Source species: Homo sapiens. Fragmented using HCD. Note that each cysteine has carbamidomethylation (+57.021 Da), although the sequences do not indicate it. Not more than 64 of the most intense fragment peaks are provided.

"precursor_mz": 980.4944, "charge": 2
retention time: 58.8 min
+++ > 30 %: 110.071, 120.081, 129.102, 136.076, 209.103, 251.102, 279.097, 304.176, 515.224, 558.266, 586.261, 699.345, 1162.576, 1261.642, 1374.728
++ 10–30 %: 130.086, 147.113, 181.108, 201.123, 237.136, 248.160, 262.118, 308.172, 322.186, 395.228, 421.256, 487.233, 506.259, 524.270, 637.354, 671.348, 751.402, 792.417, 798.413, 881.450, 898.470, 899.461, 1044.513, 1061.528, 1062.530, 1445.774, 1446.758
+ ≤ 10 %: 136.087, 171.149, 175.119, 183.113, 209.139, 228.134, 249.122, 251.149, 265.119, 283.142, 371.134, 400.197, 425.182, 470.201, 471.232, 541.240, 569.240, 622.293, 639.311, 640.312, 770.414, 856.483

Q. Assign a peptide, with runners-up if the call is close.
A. DYVHALVTYFNIEFTK (confidence 0.99)

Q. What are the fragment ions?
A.
147.11 → y1
248.16 → y2
395.23 → y3
524.27 → y4
637.35 → y5
751.40 → y6
898.47 → y7
1061.53 → y8
1162.58 → y9
1261.64 → y10
1374.73 → y11
1445.77 → y12
279.10 → b2
515.22 → b4
586.26 → b5
699.35 → b6
798.41 → b7
899.46 → b8
1062.53 → b9
129.10 → y1-H2O
130.09 → y1-NH3
506.26 → y4-H2O
881.45 → b8-H2O
1044.51 → b9-H2O
251.10 → a2
558.27 → a5
671.35 → a6
770.41 → a7
181.11 → int(HA-CO)
183.11 → int(VT-H2O)
201.12 → int(VT)
209.10 → int(HA)
209.14 → int(VH-CO)
228.13 → int(NI)
237.14 → int(VH)
249.12 → int(FT)
262.12 → int(FN)
265.12 → int(TY)
308.17 → int(VHA)
322.19 → int(HAL)
400.20 → int(YVH)
421.26 → int(VHAL)
425.18 → int(YFN)
471.23 → int(YVHA)
110.07 → imm. H
120.08 → imm. F
136.08 → imm. Y